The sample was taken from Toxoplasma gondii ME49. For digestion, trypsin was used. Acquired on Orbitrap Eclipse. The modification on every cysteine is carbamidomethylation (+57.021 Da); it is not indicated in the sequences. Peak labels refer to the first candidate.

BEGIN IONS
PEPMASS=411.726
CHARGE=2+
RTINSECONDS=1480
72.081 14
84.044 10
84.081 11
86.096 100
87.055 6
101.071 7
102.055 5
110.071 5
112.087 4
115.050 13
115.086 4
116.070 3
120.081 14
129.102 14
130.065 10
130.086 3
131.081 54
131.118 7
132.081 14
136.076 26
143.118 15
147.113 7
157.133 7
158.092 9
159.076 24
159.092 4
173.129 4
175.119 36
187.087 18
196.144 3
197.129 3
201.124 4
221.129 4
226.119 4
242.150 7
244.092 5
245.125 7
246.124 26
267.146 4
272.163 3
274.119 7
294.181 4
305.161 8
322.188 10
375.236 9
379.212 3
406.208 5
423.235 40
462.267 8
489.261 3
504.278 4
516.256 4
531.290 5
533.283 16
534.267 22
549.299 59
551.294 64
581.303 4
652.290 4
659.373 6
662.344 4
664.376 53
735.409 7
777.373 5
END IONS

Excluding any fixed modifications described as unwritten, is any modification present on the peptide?
No, none to report.

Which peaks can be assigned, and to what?
Imm-Q-NH3 at 84.044; Imm-L/I at 86.096; Imm-Q at 101.071; Imm-R-NH3 at 112.087; Imm-F at 120.081; a2 at 131.081; y1-NH3 at 158.092; b2 at 159.076; y1 at 175.119; LQ internal at 242.150; y4-H2O++ at 267.146; b3 at 272.163; y2-NH3 at 305.161; y2 at 322.188; y3-NH3 at 406.208; y3 at 423.235; y4-H2O at 533.283; y4-NH3 at 534.267; y4 at 551.294; y5 at 664.376; y6 at 735.409

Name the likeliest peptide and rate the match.
SALQTFR
Confidence in the match: 99%